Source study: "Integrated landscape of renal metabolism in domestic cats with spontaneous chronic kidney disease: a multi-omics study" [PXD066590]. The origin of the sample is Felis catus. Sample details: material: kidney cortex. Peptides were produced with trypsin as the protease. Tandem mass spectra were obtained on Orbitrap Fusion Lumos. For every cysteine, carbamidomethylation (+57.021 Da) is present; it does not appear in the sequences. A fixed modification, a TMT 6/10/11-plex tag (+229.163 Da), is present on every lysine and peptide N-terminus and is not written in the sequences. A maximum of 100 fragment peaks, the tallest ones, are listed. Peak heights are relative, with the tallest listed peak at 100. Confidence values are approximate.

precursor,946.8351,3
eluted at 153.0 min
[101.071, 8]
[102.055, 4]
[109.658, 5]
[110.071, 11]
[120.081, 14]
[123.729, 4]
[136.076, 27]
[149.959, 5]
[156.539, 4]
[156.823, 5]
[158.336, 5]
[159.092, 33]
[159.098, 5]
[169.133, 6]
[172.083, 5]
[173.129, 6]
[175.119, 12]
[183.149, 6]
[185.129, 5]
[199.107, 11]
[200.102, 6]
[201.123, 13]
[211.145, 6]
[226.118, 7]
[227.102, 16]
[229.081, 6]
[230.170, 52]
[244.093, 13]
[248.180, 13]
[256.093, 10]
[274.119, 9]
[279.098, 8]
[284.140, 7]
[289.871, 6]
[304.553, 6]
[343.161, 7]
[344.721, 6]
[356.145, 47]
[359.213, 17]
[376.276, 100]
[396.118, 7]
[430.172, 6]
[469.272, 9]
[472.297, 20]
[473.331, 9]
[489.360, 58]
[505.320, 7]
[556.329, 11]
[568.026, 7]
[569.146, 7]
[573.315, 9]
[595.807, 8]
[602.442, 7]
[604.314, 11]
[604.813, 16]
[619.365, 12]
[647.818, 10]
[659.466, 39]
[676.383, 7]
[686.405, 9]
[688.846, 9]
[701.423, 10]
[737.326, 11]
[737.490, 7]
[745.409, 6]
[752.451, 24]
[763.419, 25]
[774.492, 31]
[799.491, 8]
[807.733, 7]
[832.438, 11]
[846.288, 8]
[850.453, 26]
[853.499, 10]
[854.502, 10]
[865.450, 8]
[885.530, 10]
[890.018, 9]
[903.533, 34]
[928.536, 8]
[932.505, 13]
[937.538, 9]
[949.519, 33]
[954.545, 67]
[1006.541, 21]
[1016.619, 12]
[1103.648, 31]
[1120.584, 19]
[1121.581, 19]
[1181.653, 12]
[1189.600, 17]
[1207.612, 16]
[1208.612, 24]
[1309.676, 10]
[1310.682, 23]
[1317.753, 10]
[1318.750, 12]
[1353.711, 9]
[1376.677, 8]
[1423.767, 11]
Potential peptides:
1) EIFGSSVGNSWQDVSLEDGLLK [0.99]
Modifications: only the fixed ones; Formula: C121[13C]8H202N28[15N]2O41; Theoretical neutral mass: 2837.4853 Da; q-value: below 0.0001; Neutral mass: 2837.483 Da; Order not fixed by the main ion series: W11-Q12, D13-V14
Matched peaks: 376.276 = y1; 489.360 = y2; 602.442 = y3; 659.466 = y4; 774.492 = y5; 903.533 = y6; 1016.619 = y7; 1103.648 = y8; 1317.753 = y10; 359.213 = b1; 472.297 = b2; 619.365 = b3; 676.383 = b4; 763.419 = b5; 850.453 = b6; 949.519 = b7; 1006.541 = b8; 1120.584 = b9; 1207.612 = b10; 885.530 = y6-H2O; 745.409 = b5-H2O; 832.438 = b6-H2O; 1189.600 = b10-H2O; 1376.677 = b11-NH3; 173.129 = int. SL-CO; 201.123 = int. SL; 244.093 = int. QD; 274.119 = int. SW; 343.161 = int. QDV; 430.172 = int. WQD; 101.071 = imm. Q; 102.055 = imm. E; 120.081 = imm. F; 159.092 = imm. W; 230.170 = tag ion; 1121.581 = b9 isotope; 1318.750 = y10 isotope